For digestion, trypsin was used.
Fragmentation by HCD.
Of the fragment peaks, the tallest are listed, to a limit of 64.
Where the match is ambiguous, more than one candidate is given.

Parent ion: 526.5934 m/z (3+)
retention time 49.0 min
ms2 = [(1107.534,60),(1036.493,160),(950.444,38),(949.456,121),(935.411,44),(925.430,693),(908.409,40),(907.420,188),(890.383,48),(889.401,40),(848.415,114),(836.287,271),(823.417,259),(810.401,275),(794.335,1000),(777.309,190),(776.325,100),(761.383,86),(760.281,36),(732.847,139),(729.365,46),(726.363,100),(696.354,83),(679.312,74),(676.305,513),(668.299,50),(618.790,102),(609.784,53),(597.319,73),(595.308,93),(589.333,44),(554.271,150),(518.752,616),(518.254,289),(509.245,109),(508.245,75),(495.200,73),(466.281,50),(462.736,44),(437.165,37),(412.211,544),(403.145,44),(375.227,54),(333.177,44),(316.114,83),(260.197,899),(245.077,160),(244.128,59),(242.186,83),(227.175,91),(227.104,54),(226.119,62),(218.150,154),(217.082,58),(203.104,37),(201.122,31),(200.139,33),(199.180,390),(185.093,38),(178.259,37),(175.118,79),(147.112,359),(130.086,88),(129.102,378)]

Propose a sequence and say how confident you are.
LLDEASTSGDKQGEK
Assignment confidence: very strong
Other possibilities: nothing close

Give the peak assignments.
y10(2+) (518.752), y13(2+) (676.305), a2 (199.180), y1-H2O (129.102), y1 (147.112), y10 (1036.493), y11(2+) (554.271), y14(2+) (732.847), y9 (949.456), y8 (848.415), y12(2+) (618.790), b2 (227.175), y1-NH3 (130.086), y7 (761.383), int. DEA (316.114), y11 (1107.534), y12-H2O(2+) (609.784), y3 (333.177), int. DEAS (403.145), y5 (589.333)
Probable co-eluting peptide: KDNTGYDLK (2+), giving b2 (244.128), y2 (260.197), y3 (375.227), y5 (595.308), b6 (679.312), y6 (696.354), b7 (794.335), y7 (810.401), b8 (907.420), y8 (925.430)